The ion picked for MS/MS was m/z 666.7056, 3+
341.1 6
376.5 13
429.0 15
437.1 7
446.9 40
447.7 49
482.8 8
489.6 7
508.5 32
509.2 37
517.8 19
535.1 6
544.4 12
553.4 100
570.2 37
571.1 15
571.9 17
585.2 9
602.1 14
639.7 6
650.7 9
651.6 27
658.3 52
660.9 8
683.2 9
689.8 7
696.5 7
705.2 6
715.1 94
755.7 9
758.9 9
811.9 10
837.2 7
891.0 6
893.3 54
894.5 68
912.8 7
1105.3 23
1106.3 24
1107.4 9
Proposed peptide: (tmt)-QQVSSMSGAPLLPQGLR
Probability: 0.90
Chemical formula: C83[13C]4H149N24[15N]O26S
Theoretical neutral mass: 1997.0931 Da
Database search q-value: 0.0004
From protein: Microtubule-associated protein tau (Mapt, P10637)
Organism: Mus musculus
Fragment ions: 447.7: y8++; 482.8: y9++; 508.5: b8-H2O++; 517.8: b8++; 544.4: b9-H2O++; 553.4: b9++; 570.2: y5+; 571.1: y5+ isotope; 585.2: b3+; 602.1: b10++; 658.3: b11++; 660.9: precursor-H2O+++; 683.2: y6+; 715.1: b12++; 811.9: y16-H2O++; 893.3: y8+; 912.8: b16++; 1105.3: b9+

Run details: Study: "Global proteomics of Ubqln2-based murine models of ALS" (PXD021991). Organisms in this study: Homo sapiens and Mus musculus. Conditions of this sample: material: hippocampus; tmt channels: Ubqln2 knockout and wild type littermates mixed; method: TMT10-plex SPS-MS3, Orbitrap Fusion; fraction: 10. The peptides result from digestion with trypsin. Peptide fragmentation: CID. Fragments were measured at unit resolution, so match them within 0.5 m/z.